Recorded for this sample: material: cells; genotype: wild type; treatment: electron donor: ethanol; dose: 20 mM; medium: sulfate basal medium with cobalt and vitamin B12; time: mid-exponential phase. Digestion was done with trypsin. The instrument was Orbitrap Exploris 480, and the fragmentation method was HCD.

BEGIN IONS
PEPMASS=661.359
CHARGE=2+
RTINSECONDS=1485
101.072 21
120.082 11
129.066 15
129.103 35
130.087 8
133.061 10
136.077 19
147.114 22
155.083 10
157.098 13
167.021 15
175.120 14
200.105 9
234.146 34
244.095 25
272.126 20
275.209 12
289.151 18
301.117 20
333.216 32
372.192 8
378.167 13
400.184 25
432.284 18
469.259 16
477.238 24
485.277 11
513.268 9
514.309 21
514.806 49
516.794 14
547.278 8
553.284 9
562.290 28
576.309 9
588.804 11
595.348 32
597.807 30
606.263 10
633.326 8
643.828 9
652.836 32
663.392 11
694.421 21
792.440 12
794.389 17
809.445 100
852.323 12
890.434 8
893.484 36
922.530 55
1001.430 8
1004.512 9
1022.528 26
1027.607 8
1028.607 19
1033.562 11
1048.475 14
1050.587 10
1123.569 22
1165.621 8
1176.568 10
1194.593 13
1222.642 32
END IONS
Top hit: VGDQIDVYVVSK
Est. probability: 0.99
Mods: none | Formula: C59H96N14O20 | Matched intensity: 56% | Precursor neutral mass: 1320.703 Da
Labelled peaks: 101.072 -> immonium Q | 129.103 -> a2 | 130.087 -> y1-NH3 | 136.077 -> immonium Y | 147.114 -> y1 | 157.098 -> b2 | 234.146 -> y2 | 244.095 -> DQ internal | 272.126 -> b3 | 301.117 -> GDQ internal | 333.216 -> y3 | 372.192 -> a4 | 378.167 -> DVY internal | 400.184 -> b4 | 432.284 -> y4 | 477.238 -> DVYV internal | 485.277 -> a5 | 513.268 -> b5 | 516.794 -> y9-H2O^2 | 595.348 -> y5 | 652.836 -> prec-NH3^2 | 694.421 -> y6 | 809.445 -> y7 | 890.434 -> b8 | 922.530 -> y8 | 1033.562 -> y9-NH3 | 1050.587 -> y9 | 1165.621 -> y10 | 1222.642 -> y11